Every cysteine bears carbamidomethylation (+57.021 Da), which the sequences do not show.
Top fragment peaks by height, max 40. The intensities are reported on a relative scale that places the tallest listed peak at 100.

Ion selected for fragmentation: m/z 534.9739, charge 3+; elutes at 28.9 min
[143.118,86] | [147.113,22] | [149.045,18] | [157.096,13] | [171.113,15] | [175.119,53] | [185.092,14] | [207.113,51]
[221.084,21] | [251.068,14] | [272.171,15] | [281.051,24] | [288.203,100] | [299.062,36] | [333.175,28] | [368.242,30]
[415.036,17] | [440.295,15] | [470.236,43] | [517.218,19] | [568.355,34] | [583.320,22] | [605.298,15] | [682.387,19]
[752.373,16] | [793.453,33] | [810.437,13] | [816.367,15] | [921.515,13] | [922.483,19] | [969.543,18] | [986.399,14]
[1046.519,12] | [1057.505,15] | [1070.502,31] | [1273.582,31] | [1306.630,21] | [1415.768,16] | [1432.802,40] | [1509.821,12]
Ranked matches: {"GLLRQPQQVIHGEK": "secure"}
PTMs: none; Calculated monoisotopic mass: 1601.9002 Da; Precursor error: -0.2 ppm; Matched intensity: 35%; Cleavages seen: 9 of 13; Measured neutral mass: 1601.900 Da
Annotated peaks:
[143.118,86] a2 | [147.113,22] y1 | [149.045,18] ? | [157.096,13] ? | [171.113,15] b2 | [175.119,53] ? | [185.092,14] ? | [207.113,51] ?
[221.084,21] ? | [251.068,14] ? | [272.171,15] ? | [281.051,24] ? | [288.203,100] ? | [299.062,36] ? | [333.175,28] y3 | [368.242,30] ?
[415.036,17] ? | [440.295,15] b4 | [470.236,43] y4 | [517.218,19] ? | [568.355,34] b5 | [583.320,22] y5 | [605.298,15] ? | [682.387,19] y6
[752.373,16] ? | [793.453,33] ? | [810.437,13] y7 | [816.367,15] ? | [921.515,13] b8 | [922.483,19] ? | [969.543,18] ? | [986.399,14] ?
[1046.519,12] ? | [1057.505,15] ? | [1070.502,31] ? | [1273.582,31] ? | [1306.630,21] ? | [1415.768,16] y12-NH3 | [1432.802,40] y12 | [1509.821,12] ?

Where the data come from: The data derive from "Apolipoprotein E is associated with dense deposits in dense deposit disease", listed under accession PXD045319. Source organism: Homo sapiens. Experimental condition: material: laser-microdissected glomeruli (FFPE kidney biopsy); clinical group: C3 glomerulonephritis. The protein sample was treated with trypsin for digestion.